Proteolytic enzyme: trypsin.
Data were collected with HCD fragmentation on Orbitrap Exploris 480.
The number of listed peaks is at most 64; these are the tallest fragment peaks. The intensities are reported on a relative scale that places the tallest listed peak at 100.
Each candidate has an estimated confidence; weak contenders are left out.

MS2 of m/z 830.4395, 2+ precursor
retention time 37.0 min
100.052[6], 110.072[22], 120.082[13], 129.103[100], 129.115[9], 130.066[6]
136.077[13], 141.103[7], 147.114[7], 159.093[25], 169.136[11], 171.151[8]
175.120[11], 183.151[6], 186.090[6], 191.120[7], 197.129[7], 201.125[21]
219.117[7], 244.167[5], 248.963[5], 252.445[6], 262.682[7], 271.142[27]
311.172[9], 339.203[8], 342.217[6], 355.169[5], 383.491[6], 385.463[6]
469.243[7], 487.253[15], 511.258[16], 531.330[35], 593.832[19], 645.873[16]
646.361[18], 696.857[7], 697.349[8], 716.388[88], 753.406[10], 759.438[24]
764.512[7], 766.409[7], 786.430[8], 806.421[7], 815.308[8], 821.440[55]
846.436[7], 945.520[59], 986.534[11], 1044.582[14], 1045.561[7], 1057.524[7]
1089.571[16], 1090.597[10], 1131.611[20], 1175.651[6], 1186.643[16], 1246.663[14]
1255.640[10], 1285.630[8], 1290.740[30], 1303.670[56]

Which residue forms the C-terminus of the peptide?
Arginine, R.

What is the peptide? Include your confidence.
EVKGDSVWLDGVLSR 0.99

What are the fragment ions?
129.115  Imm-R
159.093  Imm-W
175.120  y1
201.125  a2
339.203  b3-H2O
511.258  b5-H2O
531.330  y5
646.361  y6
697.349  b7-H2O
716.388  y13(2+)
759.438  y7
821.440  p-H2O(2+)
945.520  y8
1044.582  y9
1131.611  y10
1246.663  y11
1285.630  b12
1303.670  y12